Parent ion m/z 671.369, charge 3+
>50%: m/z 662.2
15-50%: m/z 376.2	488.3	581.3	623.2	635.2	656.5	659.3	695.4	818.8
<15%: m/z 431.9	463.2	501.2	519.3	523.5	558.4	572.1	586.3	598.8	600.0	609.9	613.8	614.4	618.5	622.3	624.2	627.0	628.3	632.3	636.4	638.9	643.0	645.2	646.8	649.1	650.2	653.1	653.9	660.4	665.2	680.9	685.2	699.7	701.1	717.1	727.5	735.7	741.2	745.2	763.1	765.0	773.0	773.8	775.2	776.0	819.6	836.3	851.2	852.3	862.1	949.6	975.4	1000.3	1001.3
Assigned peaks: y1 +K[+229.1629] (376.2), y2 +S (463.2), y3 +C[+57.0215] (623.2), y6^2 +WDI (519.3), b4 (650.2), b7 +VLI (975.4), b7^2 (488.3), b8^2 +W (581.3), b9^2 +D (638.9), b10^2 +I (695.4), b11^2 +C[+57.0215] (775.2), b12^2 +S (818.8), y3 isotope (624.2)
ID: [+229.1629]-ADFSVLIWDIC[+57.0215]SK[+229.1629] 90%
Formula: C87[13C]8H148N18[15N]2O25S
Calculated monoisotopic mass: 2011.0854 Da
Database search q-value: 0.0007
Protein: GATOR2 complex protein MIOS (Mios, Q8VE19)

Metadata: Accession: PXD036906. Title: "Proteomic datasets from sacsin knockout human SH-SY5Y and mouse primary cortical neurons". Organism: Mus musculus. Cleaved with trypsin. Fragmentation mode: CID. Fragment m/z values are accurate only to about 0.5.